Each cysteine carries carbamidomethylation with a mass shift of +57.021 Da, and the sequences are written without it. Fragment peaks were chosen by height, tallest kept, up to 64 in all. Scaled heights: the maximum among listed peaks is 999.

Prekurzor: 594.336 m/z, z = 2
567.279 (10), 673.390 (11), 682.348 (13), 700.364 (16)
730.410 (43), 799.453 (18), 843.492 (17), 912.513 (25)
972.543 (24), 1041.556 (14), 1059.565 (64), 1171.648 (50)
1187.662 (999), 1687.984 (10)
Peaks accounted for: y6 = 673.390, b7-H2O = 682.348, b7 = 700.364, y7 = 730.410, y8 = 843.492, b9 = 912.513, y9 = 972.543, b10 = 1041.556, y10 = 1059.565, p = 1187.662
Plausible peptides:
  KSEIGANVIEK: almost certain
PTMs: none
Chemical formula: C51H90N14O18
Backbone bonds with an ion: 8 of 10
Neutral mass: 1186.657 Da

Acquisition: Material from Phytophthora nicotianae was analysed. Conditions of this sample: material: zoospore cell body membrane fraction; time: zoospore stage; medium: V8 liquid medium, then 2% water agar for 7 days, zoospores released in water; extract: membrane-enriched (Mem-PER), SDS-PAGE gel band in-gel tryptic digest. Proteolysis was carried out with trypsin. The mass spectrometer used for acquisition was timsTOF Pro.